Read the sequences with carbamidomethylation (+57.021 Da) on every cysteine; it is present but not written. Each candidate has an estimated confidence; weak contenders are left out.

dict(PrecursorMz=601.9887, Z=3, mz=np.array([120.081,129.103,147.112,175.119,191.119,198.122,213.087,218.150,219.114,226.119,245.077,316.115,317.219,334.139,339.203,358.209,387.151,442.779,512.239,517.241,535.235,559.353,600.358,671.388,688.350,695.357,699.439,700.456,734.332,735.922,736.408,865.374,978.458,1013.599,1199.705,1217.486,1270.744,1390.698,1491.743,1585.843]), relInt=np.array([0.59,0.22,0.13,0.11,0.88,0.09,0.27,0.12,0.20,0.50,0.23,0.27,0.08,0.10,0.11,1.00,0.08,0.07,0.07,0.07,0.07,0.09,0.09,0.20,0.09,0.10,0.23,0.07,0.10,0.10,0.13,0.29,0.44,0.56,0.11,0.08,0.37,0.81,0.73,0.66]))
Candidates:
#1 AFDEAASVQ[Deamidated]GKPTAIVAK [secure, 98%]
Modified residues: deamidation on Q9 | Precursor error: +1.6 ppm | Explained intensity: 50% | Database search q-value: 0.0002 | Protein match: transketolase (LOC113499721, A0A7E5W6G7) | Position in protein: 224-241 | Species: Trichoplusia ni | Order taken from the database: A1-F2, S7-V8, G10-K11, P12-I15
What each peak is: imm(F) 120.081, y1-H2O 129.103, y1 147.112, a2 191.119, y2 218.150, b2 219.114, int DE 245.077, int DEA 316.115, y3 317.219, b3 334.139, int DEAA 387.151, y9²⁺ 442.779, y12²⁺ 600.358, y14²⁺ 671.388, y7 699.439, y15²⁺ 735.922, y10 1013.599, y12 1199.705, y13 1270.744, y16 1585.843

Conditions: Species listed for the study: Spodoptera frugiperda and Trichoplusia ni. Sample details: strain: High Five; material: cells; extract: tryptic peptides, high pH reversed-phase prefractionated; method: MaxQuant Andromeda peak list, HCD FTMS. Digested with trypsin. Note that fragments of known charge are reported as if singly charged.